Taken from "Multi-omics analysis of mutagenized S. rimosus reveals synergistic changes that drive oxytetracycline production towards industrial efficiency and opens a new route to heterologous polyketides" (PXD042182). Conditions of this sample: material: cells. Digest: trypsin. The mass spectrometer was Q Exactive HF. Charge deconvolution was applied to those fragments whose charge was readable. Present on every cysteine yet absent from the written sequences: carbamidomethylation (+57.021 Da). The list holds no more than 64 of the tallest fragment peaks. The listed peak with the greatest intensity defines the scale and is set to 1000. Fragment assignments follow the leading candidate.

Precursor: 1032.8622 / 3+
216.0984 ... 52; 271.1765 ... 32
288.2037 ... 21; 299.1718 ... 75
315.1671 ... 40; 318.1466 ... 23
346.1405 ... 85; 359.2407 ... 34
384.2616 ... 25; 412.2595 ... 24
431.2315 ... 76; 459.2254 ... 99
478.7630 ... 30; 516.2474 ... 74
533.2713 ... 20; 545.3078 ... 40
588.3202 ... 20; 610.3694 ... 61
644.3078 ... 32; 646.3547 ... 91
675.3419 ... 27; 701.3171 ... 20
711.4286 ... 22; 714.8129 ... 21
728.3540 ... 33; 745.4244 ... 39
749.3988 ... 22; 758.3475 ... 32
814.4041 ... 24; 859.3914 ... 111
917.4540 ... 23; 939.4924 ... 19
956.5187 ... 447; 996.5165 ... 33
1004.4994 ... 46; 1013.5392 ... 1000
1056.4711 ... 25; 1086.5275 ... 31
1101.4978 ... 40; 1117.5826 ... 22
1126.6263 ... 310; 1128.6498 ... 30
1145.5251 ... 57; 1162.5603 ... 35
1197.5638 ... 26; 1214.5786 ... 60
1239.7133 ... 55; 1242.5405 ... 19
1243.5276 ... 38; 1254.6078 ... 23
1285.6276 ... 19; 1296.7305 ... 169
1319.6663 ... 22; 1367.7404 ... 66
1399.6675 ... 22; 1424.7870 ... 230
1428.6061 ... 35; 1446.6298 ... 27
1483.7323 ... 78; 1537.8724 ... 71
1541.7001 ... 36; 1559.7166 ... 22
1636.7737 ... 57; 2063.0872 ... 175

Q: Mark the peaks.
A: 216.0984 -> internal NT, 271.1765 -> y2-NH3, 288.2037 -> y2, 299.1718 -> internal LGQ, 315.1671 -> y6-NH3++, 318.1466 -> a3, 346.1405 -> b3, 359.2407 -> y3, 431.2315 -> a4, 459.2254 -> b4, 478.7630 -> y9++, 516.2474 -> b5, 545.3078 -> y5, 644.3078 -> b6, 646.3547 -> y6, 745.4244 -> y7, 758.3475 -> b7, 859.3914 -> b8, 939.4924 -> y9-NH3, 956.5187 -> y9, 996.5165 -> y10-NH3, 1013.5392 -> y10, 1056.4711 -> b10-H2O, 1126.6263 -> y11, 1145.5251 -> b11, 1239.7133 -> y12, 1242.5405 -> b12-H2O, 1243.5276 -> b12-NH3, 1296.7305 -> y13, 1424.7870 -> y15, 1446.6298 -> b13, 1537.8724 -> y16, 1541.7001 -> b14-H2O, 1559.7166 -> b14

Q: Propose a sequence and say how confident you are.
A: [Gln->pyro-Glu]-QYALGQNTSQADWLIGAGLLGPNVTGEALR - near certain, 99%

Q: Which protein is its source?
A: Neutral metalloproteinase (prtS, A0ABY3Z6J2), residues 198 to 227.

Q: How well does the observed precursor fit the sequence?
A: Calc. m/z 1032.8631, error -0.9 ppm.

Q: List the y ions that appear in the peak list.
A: y2, y3, y5, y6, y7, y9, y10, y11, y12, y13, y15 and y16.